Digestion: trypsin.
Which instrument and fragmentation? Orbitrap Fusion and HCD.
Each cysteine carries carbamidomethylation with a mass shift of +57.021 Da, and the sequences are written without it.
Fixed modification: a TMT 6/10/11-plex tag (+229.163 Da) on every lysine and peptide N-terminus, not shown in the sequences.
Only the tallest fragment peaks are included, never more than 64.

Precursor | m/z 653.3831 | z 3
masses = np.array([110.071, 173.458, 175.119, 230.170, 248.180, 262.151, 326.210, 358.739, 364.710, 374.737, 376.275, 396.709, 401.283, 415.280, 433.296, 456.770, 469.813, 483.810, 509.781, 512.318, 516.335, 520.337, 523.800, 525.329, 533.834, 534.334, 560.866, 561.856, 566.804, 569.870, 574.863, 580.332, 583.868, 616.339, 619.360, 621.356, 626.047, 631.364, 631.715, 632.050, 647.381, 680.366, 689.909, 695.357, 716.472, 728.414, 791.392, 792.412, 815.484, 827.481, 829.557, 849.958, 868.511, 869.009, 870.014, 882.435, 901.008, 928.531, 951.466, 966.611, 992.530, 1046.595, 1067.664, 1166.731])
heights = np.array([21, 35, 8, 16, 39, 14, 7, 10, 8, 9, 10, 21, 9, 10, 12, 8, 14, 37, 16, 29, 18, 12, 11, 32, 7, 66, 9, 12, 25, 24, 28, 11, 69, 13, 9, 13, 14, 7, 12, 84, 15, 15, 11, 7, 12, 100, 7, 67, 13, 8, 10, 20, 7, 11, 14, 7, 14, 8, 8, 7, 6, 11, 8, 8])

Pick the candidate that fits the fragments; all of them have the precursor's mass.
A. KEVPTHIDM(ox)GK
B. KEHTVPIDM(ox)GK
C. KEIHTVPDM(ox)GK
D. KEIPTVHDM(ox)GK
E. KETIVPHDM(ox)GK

Answer: C
Matched b and y fragment ions: 7 for A, 7 for B, 18 for C, 9 for D and 7 for E.

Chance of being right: 0.99
Labelled peaks: imm. H at 110.071; whole tag at 230.170; b2++ at 358.739; y5-CH4SO++ at 364.710; y1 at 376.275; y5++ at 396.709; b3++ at 415.280; y2 at 433.296; b4++ at 483.810; y3-CH4SO at 516.335; b5-H2O++ at 525.329; b5++ at 534.334; b6-H2O++ at 574.863; y3 at 580.332; b6++ at 583.868; y4-CH4SO at 631.364; parent-CH4SO+++ at 632.050; parent-H2O+++ at 647.381; b8++ at 689.909; y4 at 695.357; b2 at 716.472; y5-CH4SO at 728.414; y5 at 792.412; y6-CH4SO at 827.481; b3 at 829.557; y7-CH4SO at 928.531; b4 at 966.611; y7 at 992.530; b5 at 1067.664; b6 at 1166.731